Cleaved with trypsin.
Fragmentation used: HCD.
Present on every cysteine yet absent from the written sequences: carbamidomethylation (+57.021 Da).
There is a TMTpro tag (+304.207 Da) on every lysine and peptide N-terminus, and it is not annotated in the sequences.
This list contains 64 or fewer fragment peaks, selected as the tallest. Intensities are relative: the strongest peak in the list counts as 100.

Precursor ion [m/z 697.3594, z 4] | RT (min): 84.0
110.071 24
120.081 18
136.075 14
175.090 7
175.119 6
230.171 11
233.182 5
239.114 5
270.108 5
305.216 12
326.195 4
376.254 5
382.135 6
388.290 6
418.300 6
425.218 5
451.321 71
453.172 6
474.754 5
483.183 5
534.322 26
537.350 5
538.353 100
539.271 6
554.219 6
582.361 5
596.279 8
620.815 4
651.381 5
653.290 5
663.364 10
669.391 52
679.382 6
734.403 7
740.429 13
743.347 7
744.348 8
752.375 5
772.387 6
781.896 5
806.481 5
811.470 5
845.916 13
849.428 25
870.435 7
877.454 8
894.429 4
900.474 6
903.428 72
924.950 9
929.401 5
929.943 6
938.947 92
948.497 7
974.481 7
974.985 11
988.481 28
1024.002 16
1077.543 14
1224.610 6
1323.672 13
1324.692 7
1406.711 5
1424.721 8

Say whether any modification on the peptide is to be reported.
Negative.

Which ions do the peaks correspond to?
451.321 is y1, 538.353 is y2, 669.391 is y3, 740.429 is y4, 811.470 is y5, 376.254 is b1, 534.322 is b3, 663.364 is b4, 734.403 is b5, 849.428 is b6, 948.497 is b7, 1077.543 is b8, 1224.610 is b9, 1323.672 is b10, 1424.721 is b11, 845.916 is b13++, 903.428 is b14++, 938.947 is b15++, 988.481 is b16++, 1024.002 is b17++, 651.381 is y3-H2O, 326.195 is y3-H2O++, 1406.711 is b11-H2O, 772.387 is b12-H2O++, 894.429 is b14-H2O++, 929.943 is b15-H2O++, 239.114 is internal TH, 382.135 is internal HED, 453.172 is internal HEDA, 483.183 is internal THED, 110.071 is imm(H), 120.081 is imm(F), 305.216 is intact tag

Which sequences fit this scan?
- ATGEADVEFVTHEDAVAAMSK	99%

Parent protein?
Heterogeneous nuclear ribonucleoprotein H3 (HNRNPH3, P31942), residues 233 to 253.

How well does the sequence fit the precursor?
The expected m/z is 697.3595, making the error -0.2 ppm.

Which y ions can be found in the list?
y1, y2, y3, y4 and y5.

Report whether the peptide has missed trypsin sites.
No, none.